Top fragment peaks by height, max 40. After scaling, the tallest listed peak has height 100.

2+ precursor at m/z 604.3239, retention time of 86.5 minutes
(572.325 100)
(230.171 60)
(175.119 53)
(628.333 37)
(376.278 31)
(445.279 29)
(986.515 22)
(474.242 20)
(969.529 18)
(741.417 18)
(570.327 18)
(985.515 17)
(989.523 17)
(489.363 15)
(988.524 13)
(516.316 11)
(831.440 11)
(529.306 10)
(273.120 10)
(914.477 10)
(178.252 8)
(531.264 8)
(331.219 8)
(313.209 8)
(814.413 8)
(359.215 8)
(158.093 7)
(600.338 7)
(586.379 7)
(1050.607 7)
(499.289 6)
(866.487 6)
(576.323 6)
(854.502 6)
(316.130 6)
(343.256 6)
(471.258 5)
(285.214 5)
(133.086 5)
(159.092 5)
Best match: [TMT6plex]-M[Oxidation]WEILDR 0.95
Calculated mass: 1206.6270 Da; Error: +5.2 ppm; From protein: NADH dehydrogenase (Quinone) (Dhaf_1397, B8FNS8)
Annotation:
(572.325 100) precursor-CH4SO++
(230.171 60) whole tag
(175.119 53) y1
(628.333 37) y5-NH3
(376.278 31) ?
(445.279 29) ?
(986.515 22) ?
(474.242 20) ?
(969.529 18) b6-CH4SO
(741.417 18) b4-CH4SO
(570.327 18) ?
(985.515 17) ?
(989.523 17) ?
(489.363 15) ?
(988.524 13) ?
(516.316 11) y4
(831.440 11) y6
(529.306 10) ?
(273.120 10) y2-NH3
(914.477 10) ?
(178.252 8) ?
(531.264 8) ?
(331.219 8) ?
(313.209 8) ?
(814.413 8) y6-NH3
(359.215 8) ?
(158.093 7) y1-NH3
(600.338 7) ?
(586.379 7) ?
(1050.607 7) ?
(499.289 6) y4-NH3
(866.487 6) ?
(576.323 6) ?
(854.502 6) b5-CH4SO
(316.130 6) ?
(343.256 6) ?
(471.258 5) ?
(285.214 5) ?
(133.086 5) ?
(159.092 5) imm(W)

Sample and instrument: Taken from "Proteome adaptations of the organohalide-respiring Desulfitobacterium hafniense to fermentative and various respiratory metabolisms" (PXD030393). The sample material stems from Desulfitobacterium hafniense DCB-2. Conditions of this sample: strain: DCB-2; material: cells; extract: OFF-Gel peptide fraction; fraction: 02. The proteins had been digested by trypsin. Mass spectrometer: Orbitrap Fusion Lumos. Fragmentation method: HCD.